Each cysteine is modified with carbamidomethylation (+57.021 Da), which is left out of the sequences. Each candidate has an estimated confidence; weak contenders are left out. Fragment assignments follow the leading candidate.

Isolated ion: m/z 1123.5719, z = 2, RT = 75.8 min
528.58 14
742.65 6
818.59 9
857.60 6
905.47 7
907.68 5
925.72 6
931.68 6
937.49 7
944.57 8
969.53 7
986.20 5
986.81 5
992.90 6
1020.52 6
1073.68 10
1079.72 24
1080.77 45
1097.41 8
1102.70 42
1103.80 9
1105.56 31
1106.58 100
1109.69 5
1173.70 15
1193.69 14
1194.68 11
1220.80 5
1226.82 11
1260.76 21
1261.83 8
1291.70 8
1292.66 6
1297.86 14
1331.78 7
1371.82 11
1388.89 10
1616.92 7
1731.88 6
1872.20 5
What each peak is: 818.59 -> y7 | 931.68 -> y8 | 969.53 -> b9-NH3 | 1097.41 -> b10-H2O | 1260.76 -> y11 | 1261.83 -> y11 13C | 1297.86 -> b12-H2O
Proposed peptide: ESQIQLAESELSLLEETQAK [0.60]

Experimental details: Derived from Saccharomyces cerevisiae. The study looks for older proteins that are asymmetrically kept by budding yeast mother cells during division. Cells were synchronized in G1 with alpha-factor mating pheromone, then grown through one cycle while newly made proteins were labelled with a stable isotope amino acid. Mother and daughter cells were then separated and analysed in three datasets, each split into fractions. Alpha-factor G1 arrest, one synchronized cycle with stable isotope amino acid pulse labelling of new proteins, separation of mother and daughter cells, protein fractionation into up to 24 fractions, LC-MS/MS on LTQ Orbitrap. Sample details: material: daughter cells; treatment: alpha-factor synchronization; time: one cell cycle after G1 release; fraction: fraction 2. Protein cleavage by trypsin. Data were collected on LTQ Orbitrap. Expect fragment mass errors of up to 0.5 m/z.